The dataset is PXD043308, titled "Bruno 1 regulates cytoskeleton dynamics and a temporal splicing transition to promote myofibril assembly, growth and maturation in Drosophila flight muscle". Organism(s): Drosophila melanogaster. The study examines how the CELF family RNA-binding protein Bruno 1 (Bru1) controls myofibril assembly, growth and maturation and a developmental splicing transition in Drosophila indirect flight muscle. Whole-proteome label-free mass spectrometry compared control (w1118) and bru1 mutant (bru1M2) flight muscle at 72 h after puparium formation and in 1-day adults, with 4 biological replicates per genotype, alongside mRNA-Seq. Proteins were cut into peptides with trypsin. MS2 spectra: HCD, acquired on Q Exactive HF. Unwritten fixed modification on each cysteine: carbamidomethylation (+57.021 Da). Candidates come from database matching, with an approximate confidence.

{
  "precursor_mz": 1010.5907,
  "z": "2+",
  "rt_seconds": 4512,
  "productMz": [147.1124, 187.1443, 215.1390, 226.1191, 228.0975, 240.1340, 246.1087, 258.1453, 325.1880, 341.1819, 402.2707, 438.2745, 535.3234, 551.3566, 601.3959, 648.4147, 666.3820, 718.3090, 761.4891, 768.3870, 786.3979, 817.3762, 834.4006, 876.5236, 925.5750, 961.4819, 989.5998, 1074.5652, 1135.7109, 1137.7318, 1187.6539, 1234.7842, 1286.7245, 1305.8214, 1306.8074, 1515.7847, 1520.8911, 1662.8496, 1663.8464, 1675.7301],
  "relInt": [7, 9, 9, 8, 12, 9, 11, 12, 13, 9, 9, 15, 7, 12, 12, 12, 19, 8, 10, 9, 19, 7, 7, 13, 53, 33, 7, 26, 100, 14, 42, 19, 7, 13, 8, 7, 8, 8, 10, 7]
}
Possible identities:
- GVTLESQAVPIPQVLIDIK, 90%
Mods: none
Formula: C92H158N22O28
Monoisotopic mass: 2019.1616 Da
Cleavages seen: 8 of 18
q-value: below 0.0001
Taxon: Drosophila melanogaster
Fragment matches: {"y1": 147.11, "int(TL-CO)": 187.14, "int(TL)": 215.14, "int(PQ)": 226.12, "b3-H2O": 240.13, "b3": 258.15, "int(PQV)": 325.19, "int(IPQV)": 438.27, "int(PIPQV)": 535.32, "int(PQVLI)": 551.36, "y5": 601.40, "int(PQVLID)": 666.38, "b8-H2O": 768.39, "b8": 786.40, "y8": 925.58, "y10": 1135.71, "y11": 1234.78, "y12": 1305.82, "y14": 1520.89}
Looks chimeric with: SGTIFDNVLITDDVELAAK, charge 2, m/z 1011.03; its peaks: b3 246.11, y4 402.27, b8 834.40, y9 961.48, y10 1074.57, y11 1187.65, y12 1286.72, y14 1515.78